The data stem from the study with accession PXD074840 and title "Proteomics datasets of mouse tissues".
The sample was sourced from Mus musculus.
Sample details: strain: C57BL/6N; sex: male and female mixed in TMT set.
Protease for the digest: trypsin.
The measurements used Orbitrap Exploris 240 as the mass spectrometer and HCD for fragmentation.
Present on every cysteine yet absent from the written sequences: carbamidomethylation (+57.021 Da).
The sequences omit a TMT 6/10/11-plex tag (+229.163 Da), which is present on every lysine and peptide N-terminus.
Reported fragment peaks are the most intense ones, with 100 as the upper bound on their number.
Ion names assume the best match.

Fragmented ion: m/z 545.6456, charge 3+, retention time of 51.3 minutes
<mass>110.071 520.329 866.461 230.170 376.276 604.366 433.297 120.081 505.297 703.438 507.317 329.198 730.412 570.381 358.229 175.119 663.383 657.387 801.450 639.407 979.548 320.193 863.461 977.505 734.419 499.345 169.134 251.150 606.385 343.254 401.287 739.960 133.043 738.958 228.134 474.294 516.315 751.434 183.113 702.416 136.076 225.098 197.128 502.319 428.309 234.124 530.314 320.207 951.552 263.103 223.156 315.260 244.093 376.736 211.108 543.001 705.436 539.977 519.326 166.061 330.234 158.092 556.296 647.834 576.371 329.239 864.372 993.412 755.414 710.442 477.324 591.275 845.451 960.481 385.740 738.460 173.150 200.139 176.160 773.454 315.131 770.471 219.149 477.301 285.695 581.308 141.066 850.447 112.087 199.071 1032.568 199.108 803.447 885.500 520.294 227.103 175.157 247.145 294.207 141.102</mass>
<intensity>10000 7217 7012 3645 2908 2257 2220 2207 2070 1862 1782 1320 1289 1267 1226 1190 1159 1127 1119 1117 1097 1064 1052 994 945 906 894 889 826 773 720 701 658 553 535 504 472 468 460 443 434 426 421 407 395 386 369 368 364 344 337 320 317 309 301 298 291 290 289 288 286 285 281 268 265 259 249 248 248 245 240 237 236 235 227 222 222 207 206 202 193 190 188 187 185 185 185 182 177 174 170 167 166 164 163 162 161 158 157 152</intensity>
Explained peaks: 376.28 = y1, 507.32 = y2, 606.39 = y3, 703.44 = y4, 329.24 = b1, 428.31 = b2, 499.35 = b3, 570.38 = b4, 730.41 = b5, 801.45 = b6, 702.42 = a5, 773.45 = a6, 133.04 = imm. C(cam), 230.17 = intact tag
Peptide: VVAACAMPVMK
Confidence: high, 99%
Modifications: only the fixed ones; Elemental formula: C66[13C]8H129N15[15N]2O17S3; Bonds covered: 10 of 10; Measured neutral mass: 1633.915 Da; Order not shown by the fragments: none